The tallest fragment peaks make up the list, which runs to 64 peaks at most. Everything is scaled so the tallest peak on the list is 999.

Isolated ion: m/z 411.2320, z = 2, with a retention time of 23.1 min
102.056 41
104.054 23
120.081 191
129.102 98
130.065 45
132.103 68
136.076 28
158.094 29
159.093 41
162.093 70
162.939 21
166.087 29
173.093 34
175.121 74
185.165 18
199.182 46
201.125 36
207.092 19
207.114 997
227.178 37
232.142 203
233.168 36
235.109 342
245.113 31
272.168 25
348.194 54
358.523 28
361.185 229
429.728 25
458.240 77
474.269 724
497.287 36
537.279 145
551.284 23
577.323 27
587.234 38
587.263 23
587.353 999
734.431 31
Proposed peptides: {"SFILEGR": "99%"}
Modified residues: none
Molecular formula: C37H60N10O11
Bonds covered: 6 of 6
From protein: Predicted ATPase of the ABC class (SAMN02745219_00454, A0A1M6BNC2)
Termini: one end was not made by the enzyme
Fragment assignments:
| m/z | ion |
|---|---|
| 587.353 | y(5)+ |
| 207.114 | a(2)+ |
| 474.269 | y(4)+ |
| 235.109 | b(2)+ |
| 361.185 | y(3)+ |
| 232.142 | y(2)+ |
| 120.081 | Imm-F |
| 175.121 | y(1)+ |
| 348.194 | b(3)+ |
| 199.182 | int(IL-CO) |
| 102.056 | Imm-E |
| 227.178 | int(IL) |
| 734.431 | y(6)+ |
| 158.094 | y(1)-NH3+ |

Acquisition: Derived from Desulfofundulus sp. TPOSR. Recorded for this sample: strain: TPOSR (DSM 110707); genome: GCF_011393055.1; material: cells; treatment: methanol (20 mM) as electron donor; time: mid-exponential phase. The sample was digested using trypsin. Instrument used: Orbitrap Exploris 480. Fragmentation used: HCD.